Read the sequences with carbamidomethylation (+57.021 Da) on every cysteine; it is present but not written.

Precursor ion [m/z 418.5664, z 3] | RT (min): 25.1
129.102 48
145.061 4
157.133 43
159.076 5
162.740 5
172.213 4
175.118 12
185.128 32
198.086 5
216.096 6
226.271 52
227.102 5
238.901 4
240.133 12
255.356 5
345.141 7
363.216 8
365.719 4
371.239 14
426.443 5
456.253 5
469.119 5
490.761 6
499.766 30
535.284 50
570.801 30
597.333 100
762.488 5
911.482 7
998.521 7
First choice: LAASGEKPEPVR
ID confidence: 0.99
Modifications: none
Chemical formula: C54H92N16O18
Theoretical neutral mass: 1252.6776 Da
Bonds covered: 9 of 11
Residues the ladder does not order: G5-E6, P8-E9
Annotated peaks:
175.118 → y1+
371.239 → y3+
597.333 → y5+
363.216 → y6++
911.482 → y8+
456.253 → y8++
998.521 → y9+
499.766 → y9++
535.284 → y10++
570.801 → y11++
185.128 → b2+
490.761 → b10++
157.133 → a2+
145.061 → SG internal
159.076 → AS internal
198.086 → ASG-H2O internal
216.096 → ASG internal
227.102 → PE internal
345.141 → ASGE internal

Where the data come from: Organisms in this study: Synechocystis sp. PCC 6803 and Chlamydomonas reinhardtii. Sample details: extract: co-immunoprecipitation eluate, in-gel trypsin digest. Digest: trypsin. Which fragmentation method? HCD.